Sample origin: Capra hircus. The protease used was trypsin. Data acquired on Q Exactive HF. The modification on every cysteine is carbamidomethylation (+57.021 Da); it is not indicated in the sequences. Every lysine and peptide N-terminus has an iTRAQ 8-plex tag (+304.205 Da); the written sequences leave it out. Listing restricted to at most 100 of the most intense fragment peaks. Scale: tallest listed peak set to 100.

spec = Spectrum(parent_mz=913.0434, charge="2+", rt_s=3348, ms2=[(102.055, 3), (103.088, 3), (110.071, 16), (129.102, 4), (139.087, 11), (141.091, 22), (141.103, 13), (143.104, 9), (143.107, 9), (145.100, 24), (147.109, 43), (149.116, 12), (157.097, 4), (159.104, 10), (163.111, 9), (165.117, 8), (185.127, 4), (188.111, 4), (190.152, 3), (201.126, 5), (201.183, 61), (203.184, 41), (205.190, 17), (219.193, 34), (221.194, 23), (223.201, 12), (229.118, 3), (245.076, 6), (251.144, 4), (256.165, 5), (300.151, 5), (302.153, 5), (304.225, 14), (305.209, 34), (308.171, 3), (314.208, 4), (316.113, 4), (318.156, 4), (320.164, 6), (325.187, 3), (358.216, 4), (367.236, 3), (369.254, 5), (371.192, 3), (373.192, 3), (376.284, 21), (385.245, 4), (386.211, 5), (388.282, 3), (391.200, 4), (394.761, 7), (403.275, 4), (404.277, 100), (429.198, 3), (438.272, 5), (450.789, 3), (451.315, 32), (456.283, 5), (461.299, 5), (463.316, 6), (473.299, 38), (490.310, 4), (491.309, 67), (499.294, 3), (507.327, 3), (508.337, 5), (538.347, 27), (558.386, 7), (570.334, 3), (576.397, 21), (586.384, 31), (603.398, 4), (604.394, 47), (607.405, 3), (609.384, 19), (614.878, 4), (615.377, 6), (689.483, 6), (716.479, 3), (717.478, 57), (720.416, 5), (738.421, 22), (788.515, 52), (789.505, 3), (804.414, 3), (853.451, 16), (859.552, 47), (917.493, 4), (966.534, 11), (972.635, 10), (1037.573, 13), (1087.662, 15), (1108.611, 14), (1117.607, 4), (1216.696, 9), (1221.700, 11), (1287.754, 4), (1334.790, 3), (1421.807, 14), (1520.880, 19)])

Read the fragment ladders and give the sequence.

The precursor sits at m/z 913.0434 with charge 2+, so the neutral mass is 1824.072 Da.

y series, C-terminal end first, starting from the mass of water plus a proton (19.018):
y1 451.315: +432.297 = K(+304.21)
y2 538.347: +87.032 = S
y3 609.384: +71.037 = A
y4 738.421: +129.037 = E
y5 853.451: +115.030 = D
y6 966.534: +113.083 = L/I
y7 1037.573: +71.039 = A
y8 1108.611: +71.038 = A
y9 1221.700: +113.089 = L/I
y11 1421.807: +200.107 = tentatively L/I + S, or T + V, order unknown
Step from the final y ion to the whole peptide (MH+): 403.27 = V with the terminal +304.21

Here is the b series, read from the N-terminus and starting from a proton (1.007):
b1 404.277: +403.270 = V with the terminal +304.21
b2 491.309: +87.032 = S
b3 604.394: +113.085 = L/I
b4 717.478: +113.084 = L/I
b5 788.515: +71.037 = A
b6 859.552: +71.037 = A
b7 972.635: +113.083 = L/I
b8 1087.662: +115.027 = D
b9 1216.696: +129.034 = E
Mass difference, last b ion to MH+ minus H2O: 590.37 = an open gap

Assigned peptide VSILAAIDEASK, theoretical mass 1824.082 Da. The mass differences alone cannot distinguish L from I.

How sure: firm
Explained peaks:
451.315: y1
538.347: y2
609.384: y3
738.421: y4
853.451: y5
966.534: y6
1037.573: y7
1108.611: y8
1221.700: y9
1421.807: y11
404.277: b1
491.309: b2
604.394: b3
717.478: b4
788.515: b5
859.552: b6
972.635: b7
1087.662: b8
1216.696: b9
720.416: y4-18
473.299: b2-18
586.384: b3-18
376.284: a1
463.316: a2
576.397: a3
689.483: a4
185.127: internal-LA
229.118: internal-ID
245.076: internal-DE
256.165: internal-LAA
300.151: internal-AID
314.208: internal-SIL
316.113: internal-DEA
371.192: internal-AAID
385.245: internal-SILA
429.198: internal-AIDE
102.055: imm. E
305.209: tag ion